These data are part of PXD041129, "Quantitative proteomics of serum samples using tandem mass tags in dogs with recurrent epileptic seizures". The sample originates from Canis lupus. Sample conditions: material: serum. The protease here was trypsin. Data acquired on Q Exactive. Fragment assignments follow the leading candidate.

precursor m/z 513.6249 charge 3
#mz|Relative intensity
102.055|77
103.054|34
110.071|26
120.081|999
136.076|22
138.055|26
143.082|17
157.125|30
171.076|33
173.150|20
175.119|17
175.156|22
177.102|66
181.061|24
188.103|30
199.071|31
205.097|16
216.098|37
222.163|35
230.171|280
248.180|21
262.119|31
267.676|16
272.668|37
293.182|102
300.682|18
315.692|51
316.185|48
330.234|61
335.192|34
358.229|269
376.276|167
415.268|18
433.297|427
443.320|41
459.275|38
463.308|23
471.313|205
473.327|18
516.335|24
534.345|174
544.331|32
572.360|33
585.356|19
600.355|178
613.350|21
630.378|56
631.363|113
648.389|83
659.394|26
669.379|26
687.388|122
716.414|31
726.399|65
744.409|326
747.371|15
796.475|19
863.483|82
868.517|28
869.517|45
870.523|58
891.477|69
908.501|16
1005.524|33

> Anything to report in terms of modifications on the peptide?
Yes, it has a TMT 6/10/11-plex tag on the N-terminus and a TMT 6/10/11-plex tag on K10.

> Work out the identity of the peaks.
imm. E 102.06; imm. F 120.08; GF-CO internal 177.10; NT-CO internal 188.10; GF internal 205.10; NT internal 216.10; cleaved tag 230.17; FN internal 262.12; y3²⁺ 267.68; y4-H2O²⁺ 315.69; y4-NH3²⁺ 316.19; a1 330.23; b1 358.23; y1 376.28; y2 433.30; a2 443.32; b2 471.31; y3-H2O 516.34; y3 534.35; a3 572.36; b3 600.36; y4-H2O 630.38; y4-NH3 631.36; y4 648.39; a4 659.39; b4-H2O 669.38; b4 687.39; a5 716.41; b5-H2O 726.40; b5 744.41; a6 863.48; b6 891.48; b7 1005.52

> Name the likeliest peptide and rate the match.
[TMT6plex]-QIESGFNTGK[TMT6plex] [99%]

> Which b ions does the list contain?
b1, b2, b3, b4, b5, b6 and b7.